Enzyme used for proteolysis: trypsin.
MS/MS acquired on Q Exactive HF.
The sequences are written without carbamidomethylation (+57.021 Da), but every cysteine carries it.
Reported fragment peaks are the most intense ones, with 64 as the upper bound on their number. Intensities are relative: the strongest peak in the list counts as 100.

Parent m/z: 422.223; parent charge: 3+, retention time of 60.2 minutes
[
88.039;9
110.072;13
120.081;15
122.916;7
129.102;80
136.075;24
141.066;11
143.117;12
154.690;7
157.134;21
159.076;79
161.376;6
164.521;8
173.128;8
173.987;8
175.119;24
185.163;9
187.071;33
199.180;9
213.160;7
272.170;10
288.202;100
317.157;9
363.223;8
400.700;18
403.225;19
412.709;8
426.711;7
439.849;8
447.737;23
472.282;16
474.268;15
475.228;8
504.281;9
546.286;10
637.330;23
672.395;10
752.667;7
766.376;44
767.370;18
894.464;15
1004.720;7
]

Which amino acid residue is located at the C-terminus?
It is arginine (R).

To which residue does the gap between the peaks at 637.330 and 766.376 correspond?
The match is glutamate (E): gap 129.046, residue mass 129.043.

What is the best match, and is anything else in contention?
DAAIKEYADLR
Confidence: 99%

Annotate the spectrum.
175.119 is y1, 288.202 is y2, 403.225 is y3, 474.268 is y4, 637.330 is y5, 766.376 is y6, 894.464 is y7, 447.737 is y7(2+), 504.281 is y8(2+), 187.071 is b2, 88.039 is a1, 159.076 is a2, 136.075 is imm Y

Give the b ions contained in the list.
b2.

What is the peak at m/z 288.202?
The signal at m/z 288.202 corresponds to y2, namely the last 2 residues (LR), charge 1+.

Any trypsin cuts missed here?
1 missed: after K5.

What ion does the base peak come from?
The annotation at m/z 288.202 is y2, which stands for the last 2 residues (LR), charge 1+.